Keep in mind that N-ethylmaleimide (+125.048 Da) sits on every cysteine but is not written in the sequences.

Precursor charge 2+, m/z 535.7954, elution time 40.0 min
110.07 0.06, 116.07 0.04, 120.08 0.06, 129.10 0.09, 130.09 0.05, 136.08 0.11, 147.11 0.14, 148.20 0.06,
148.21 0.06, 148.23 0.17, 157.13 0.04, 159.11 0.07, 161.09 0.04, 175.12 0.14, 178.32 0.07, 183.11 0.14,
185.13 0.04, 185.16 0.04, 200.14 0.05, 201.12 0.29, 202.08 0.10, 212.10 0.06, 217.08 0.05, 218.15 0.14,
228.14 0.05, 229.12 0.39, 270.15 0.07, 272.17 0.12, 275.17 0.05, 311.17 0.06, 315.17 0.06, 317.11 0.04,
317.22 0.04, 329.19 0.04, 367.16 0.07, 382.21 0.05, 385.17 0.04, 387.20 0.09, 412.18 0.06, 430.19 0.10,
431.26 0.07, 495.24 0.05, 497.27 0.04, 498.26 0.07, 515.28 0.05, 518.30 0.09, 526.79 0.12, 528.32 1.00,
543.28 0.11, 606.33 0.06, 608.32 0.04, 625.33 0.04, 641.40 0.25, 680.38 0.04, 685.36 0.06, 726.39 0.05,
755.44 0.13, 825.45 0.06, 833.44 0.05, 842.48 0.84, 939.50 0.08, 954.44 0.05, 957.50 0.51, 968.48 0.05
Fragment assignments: {"y1-H2O": 129.10, "y1-NH3": 130.09, "y1": 147.11, "y2-H2O": 200.14, "a2": 201.12, "internal SN": 202.08, "internal PN": 212.10, "y2": 218.15, "internal NL": 228.14, "b2": 229.12, "internal PNV": 311.17, "internal SNL": 315.17, "y3": 317.22, "b4-H2O": 412.18, "b4": 430.19, "y4": 431.26, "a5": 515.28, "p-H2O 2+": 526.79, "y5": 528.32, "b5": 543.28, "y6": 641.40, "y7": 755.44, "y8-NH3": 825.45, "y8": 842.48, "y9-H2O": 939.50, "y9": 957.50}
Candidates:
- LDSNLPNVAK - very high, 99%
Modified residues: none; Elemental formula: C46H79N13O16; Intensity explained: 67%; Measured neutral mass: 1069.576 Da

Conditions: Organisms in this study: Yarrowia lipolytica and Rhodotorula toruloides. Sample conditions: strain: IFO0880; material: cells; method: label-free data-dependent acquisition, Orbitrap Fusion Lumos. The peptides come from proteins digested with trypsin. Fragmentation = HCD.